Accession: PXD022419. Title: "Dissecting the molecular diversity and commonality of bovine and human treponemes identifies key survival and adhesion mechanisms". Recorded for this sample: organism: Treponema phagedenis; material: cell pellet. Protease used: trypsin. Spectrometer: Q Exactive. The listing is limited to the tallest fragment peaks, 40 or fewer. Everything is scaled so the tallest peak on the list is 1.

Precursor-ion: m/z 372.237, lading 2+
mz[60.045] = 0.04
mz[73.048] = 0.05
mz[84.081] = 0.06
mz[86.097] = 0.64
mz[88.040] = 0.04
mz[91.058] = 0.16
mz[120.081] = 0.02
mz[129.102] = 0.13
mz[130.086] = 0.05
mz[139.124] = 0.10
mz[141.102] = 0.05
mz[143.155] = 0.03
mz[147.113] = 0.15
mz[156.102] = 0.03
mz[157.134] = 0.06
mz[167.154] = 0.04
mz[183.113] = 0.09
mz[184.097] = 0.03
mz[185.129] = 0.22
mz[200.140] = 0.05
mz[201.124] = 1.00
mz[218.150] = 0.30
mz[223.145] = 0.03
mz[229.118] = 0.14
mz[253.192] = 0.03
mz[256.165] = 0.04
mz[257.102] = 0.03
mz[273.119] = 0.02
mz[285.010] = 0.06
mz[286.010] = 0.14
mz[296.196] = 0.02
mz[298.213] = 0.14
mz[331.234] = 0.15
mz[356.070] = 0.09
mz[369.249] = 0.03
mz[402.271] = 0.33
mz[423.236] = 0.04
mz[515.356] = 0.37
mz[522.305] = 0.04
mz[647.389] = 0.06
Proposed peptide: DLIALAK
Probability correct: 50%
Alternative assignments: DIIALAK [50%]
Explained peaks, taking the likeliest candidate:
immonium K-NH3 84.081
immonium L/I 86.097
a1 88.040
y1-H2O 129.102
y1-NH3 130.086
y1 147.113
int IA-CO 157.134
int IA 185.129
y2-H2O 200.140
a2 201.124
y2 218.150
b2 229.118
int ALA 256.165
int LIA 298.213
y3 331.234
int IALA 369.249
y4 402.271
y5 515.356